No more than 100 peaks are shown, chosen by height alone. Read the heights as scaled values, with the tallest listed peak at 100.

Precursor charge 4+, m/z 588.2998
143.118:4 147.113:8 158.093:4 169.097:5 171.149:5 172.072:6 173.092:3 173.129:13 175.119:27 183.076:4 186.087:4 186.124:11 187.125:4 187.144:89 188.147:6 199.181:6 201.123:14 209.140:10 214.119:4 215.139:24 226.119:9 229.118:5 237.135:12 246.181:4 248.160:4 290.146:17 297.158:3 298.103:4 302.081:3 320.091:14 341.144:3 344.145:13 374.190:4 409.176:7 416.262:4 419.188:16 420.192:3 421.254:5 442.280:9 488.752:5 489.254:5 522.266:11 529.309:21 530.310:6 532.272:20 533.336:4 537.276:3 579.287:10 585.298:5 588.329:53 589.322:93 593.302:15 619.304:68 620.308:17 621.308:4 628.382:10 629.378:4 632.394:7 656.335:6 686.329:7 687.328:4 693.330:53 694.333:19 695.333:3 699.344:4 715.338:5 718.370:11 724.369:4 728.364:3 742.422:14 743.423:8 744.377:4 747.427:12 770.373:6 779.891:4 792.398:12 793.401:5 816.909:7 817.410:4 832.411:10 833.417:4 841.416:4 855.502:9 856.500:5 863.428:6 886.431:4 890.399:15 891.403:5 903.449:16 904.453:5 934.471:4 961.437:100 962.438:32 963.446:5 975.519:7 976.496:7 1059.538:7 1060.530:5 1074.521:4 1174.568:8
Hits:
1. HVGDLGNVAAGK[+57.0215]DGVANVSIEDR [0.70]
Precursor neutral mass: 2349.170 Da
Assigned peaks:
m/z 158.093: y1-NH3+
m/z 175.119: y1+
m/z 209.140: a2+
m/z 237.135: b2+
m/z 290.146: y2+
m/z 409.176: b4+
m/z 419.188: y3+
m/z 420.192: y3+ M+1
m/z 522.266: b5+
m/z 532.272: y4+
m/z 579.287: b6+
m/z 619.304: y5+
m/z 620.308: y5+ M+1
m/z 621.308: y5+ M+2
m/z 693.330: b7+
m/z 694.333: b7+ M+1
m/z 695.333: b7+ M+2
m/z 718.370: y6+
m/z 724.369: b15++
m/z 744.377: y14++
m/z 779.891: y15++
m/z 792.398: b8+
m/z 793.401: b8+ M+1
m/z 816.909: b17++
m/z 817.410: b17++ M+1
m/z 832.411: y7+
m/z 833.417: y7+ M+1
m/z 863.428: b9+
m/z 886.431: y8-NH3+
m/z 903.449: y8+
m/z 904.453: y8+ M+1
m/z 934.471: b10+
m/z 1059.538: y10+
m/z 1174.568: y11+

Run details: Biological source: Rattus norvegicus. The study asks how long-term dietary disulfiram changes the liver proteome in relation to its anti-obesity effects. Male Sprague-Dawley rats were fed standard diet alone or supplemented with a low or high dose of disulfiram for 12 weeks (8 per group). Livers were analysed by label-free proteomics. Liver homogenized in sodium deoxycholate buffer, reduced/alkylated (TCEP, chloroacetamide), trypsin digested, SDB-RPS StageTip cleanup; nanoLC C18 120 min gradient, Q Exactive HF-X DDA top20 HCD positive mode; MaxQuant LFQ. Experimental condition: strain: Sprague-Dawley; material: liver; treatment: disulfiram; dose: 100 mg/kg body weight; medium: standard diet; time: 12 weeks. Digest: trypsin. Fragmentation method: HCD.